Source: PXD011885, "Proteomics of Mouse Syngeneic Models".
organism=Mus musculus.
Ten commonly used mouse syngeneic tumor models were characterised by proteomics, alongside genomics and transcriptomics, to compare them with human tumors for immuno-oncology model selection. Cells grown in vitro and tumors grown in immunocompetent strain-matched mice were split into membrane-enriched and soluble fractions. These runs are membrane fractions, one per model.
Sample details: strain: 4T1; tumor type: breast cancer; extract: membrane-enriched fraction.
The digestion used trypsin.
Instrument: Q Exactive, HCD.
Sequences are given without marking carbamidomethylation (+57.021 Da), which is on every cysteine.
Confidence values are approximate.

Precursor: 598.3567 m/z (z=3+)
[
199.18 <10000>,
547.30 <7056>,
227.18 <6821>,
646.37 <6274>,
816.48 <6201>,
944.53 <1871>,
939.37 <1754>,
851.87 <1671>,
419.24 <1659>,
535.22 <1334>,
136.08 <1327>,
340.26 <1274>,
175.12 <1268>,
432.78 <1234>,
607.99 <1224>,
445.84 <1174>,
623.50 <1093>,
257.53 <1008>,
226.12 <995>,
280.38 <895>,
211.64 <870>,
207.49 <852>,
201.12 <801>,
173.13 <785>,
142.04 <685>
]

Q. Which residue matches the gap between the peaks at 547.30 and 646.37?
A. They sit 99.07 apart, and that matches valine (V) (residue mass 99.07).

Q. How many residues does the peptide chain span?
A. Residue count: 17.

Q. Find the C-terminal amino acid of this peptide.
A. R, that is, arginine.

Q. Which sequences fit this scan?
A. LIILANGGPQGLVQIMR (very high, 99%)

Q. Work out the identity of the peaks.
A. 199.18 (a2); 547.30 (y4); 227.18 (b2); 646.37 (y5); 816.48 (y7); 944.53 (y8); 419.24 (y3); 340.26 (b3); 175.12 (y1); 226.12 (int PQ)

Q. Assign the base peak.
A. mz=199.18; ion=a2; description=the first 2 residues (LI), charge 1+, minus CO

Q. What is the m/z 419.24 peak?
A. The ion at m/z 419.24 is y3, corresponding to the last 3 residues (IMR), charge 1+.

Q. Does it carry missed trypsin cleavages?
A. Zero.